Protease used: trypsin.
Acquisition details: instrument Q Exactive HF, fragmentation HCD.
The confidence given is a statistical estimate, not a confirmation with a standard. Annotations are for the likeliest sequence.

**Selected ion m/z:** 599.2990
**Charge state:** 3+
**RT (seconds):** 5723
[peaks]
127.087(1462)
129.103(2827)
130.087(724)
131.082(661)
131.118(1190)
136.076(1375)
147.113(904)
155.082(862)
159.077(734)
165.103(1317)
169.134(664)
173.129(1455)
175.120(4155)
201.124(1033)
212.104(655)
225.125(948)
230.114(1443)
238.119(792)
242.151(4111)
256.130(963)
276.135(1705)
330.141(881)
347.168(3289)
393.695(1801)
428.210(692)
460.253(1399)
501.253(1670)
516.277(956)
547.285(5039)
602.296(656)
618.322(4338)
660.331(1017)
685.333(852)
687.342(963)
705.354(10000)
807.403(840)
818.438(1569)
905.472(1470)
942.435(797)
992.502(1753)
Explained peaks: 175.12 is y1; 347.17 is y3; 460.25 is y4; 547.29 is y5; 618.32 is y6; 705.35 is y7; 818.44 is y8; 905.47 is y9; 992.50 is y10; 242.15 is b2; 602.30 is b5; 330.14 is y3-NH3; 687.34 is y7-H2O; 225.13 is b2-NH3; 685.33 is b6-H2O; 131.08 is internal SA-CO; 159.08 is internal SA; 173.13 is internal SL-CO; 201.12 is internal SL; 212.10 is internal TQ-H2O; 230.11 is internal TQ
Rank 1: IQMTQTTSSLSASLGDR
Posterior probability: 99%
Backbone bonds with an ion: 11 of 16; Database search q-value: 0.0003; Neutral mass: 1794.875 Da; Order not shown by the fragments: I1-Q2, M3-Q5, G15-D16